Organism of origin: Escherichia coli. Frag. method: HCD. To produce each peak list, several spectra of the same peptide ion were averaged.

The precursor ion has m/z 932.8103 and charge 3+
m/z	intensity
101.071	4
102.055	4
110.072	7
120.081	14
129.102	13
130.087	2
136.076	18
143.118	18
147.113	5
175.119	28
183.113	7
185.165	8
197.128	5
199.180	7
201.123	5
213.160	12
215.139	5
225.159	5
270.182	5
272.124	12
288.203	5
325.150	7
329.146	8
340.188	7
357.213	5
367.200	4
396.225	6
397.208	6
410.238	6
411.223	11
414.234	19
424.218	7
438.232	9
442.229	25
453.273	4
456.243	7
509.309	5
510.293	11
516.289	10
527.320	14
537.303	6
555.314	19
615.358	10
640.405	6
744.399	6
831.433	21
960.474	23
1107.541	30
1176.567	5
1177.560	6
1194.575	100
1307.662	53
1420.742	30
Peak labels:
175.12: y(1) +R
288.20: y(2) +I
516.29: y(4) +NN
615.36: y(5) +V
744.40: y(6) +E
831.43: y(7) +S
960.47: y(8) +E
1107.54: y(9) +F
1194.58: y(10) +S
1307.66: y(11) +I
1420.74: y(12) +L
1176.57: y(10)-H2O
101.07: a(2)
183.11: internal-IS-H2O
185.17: internal-VL-CO
201.12: internal-IS
213.16: internal-VL
272.12: internal-GDV
102.06: Imm-E
120.08: Imm-F
1177.56: y(10)-H2O+i
Proposed sequence: GATTTFAERGLGDVLISFESEVNNIR
Estimated probability: 90%
Next best: none
Chemical formula: C121H194N34O42; Intensity explained: 58%